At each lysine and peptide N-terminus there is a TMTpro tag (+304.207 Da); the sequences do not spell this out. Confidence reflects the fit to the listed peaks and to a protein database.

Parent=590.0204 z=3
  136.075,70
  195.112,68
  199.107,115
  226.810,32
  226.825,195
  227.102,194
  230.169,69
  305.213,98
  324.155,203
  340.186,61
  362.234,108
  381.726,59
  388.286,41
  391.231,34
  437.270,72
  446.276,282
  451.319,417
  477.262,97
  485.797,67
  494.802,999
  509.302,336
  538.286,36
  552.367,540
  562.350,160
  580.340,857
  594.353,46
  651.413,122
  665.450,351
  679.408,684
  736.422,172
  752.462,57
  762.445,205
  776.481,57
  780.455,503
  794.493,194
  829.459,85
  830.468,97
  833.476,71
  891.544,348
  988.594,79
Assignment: GFAVTPPELTK (prob. 0.99)
Chemical formula: C70[13C]14H136N14[15N]4O22
Calculated monoisotopic mass: 1767.0428 Da
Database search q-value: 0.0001
Precursor neutral mass: 1767.039 Da
Interpreted peaks:
  136.075,70 n/a
  195.112,68 int(PP)
  199.107,115 int(TP)
  226.810,32 n/a
  226.825,195 n/a
  227.102,194 int(PE)
  230.169,69 n/a
  305.213,98 intact tag
  324.155,203 int(PPE)
  340.186,61 int(PEL)
  362.234,108 b1
  381.726,59 n/a
  388.286,41 n/a
  391.231,34 n/a
  437.270,72 y5-H2O 2+
  446.276,282 y5 2+
  451.319,417 y1
  477.262,97 n/a
  485.797,67 y6-H2O 2+
  494.802,999 y6 2+
  509.302,336 b2
  538.286,36 int(PPELT)
  552.367,540 y2
  562.350,160 n/a
  580.340,857 b3
  594.353,46 n/a
  651.413,122 a4
  665.450,351 y3
  679.408,684 b4
  736.422,172 n/a
  752.462,57 a5
  762.445,205 b5-H2O
  776.481,57 y4-H2O
  780.455,503 b5
  794.493,194 y4
  829.459,85 n/a
  830.468,97 n/a
  833.476,71 n/a
  891.544,348 y5
  988.594,79 y6

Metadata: For digestion, trypsin was used. Spectra were acquired on Orbitrap Fusion Lumos.